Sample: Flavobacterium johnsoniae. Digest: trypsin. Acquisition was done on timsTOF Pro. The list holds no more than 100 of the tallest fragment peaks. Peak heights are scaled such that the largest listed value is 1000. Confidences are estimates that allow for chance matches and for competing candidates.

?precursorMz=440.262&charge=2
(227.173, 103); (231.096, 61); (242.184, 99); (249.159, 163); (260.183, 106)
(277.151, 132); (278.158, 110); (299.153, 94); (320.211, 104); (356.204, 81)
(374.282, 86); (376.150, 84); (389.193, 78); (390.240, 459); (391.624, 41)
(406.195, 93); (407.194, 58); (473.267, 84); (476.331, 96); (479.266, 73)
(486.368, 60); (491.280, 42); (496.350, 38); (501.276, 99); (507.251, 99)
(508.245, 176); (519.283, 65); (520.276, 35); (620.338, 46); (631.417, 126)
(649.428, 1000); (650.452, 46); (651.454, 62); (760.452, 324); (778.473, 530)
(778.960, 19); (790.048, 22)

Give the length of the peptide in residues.
7 amino acid residues.

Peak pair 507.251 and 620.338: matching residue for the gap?
The distance between the peaks is 113.087, which fits the residue mass of leucine or isoleucine (L/I), 113.084.

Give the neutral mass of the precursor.
878.509 Da, found by subtracting 1.00728 from the m/z and multiplying the difference by 2.

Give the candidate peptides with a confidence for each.
TEYLLLK, very high

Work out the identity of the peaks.
649.428 y5, 778.473 y6, 390.240 int(YLL), 760.452 y6-H2O, 507.251 b4, 376.150 b3-H2O, 519.283 int(EYLL), 231.096 b2, 486.368 y4, 620.338 b5

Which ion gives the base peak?
That peak, m/z 649.428, is y5: the last 5 residues (YLLLK), charge 1+.

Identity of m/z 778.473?
The m/z 778.473 peak is y6, meaning the last 6 residues (EYLLLK), charge 1+.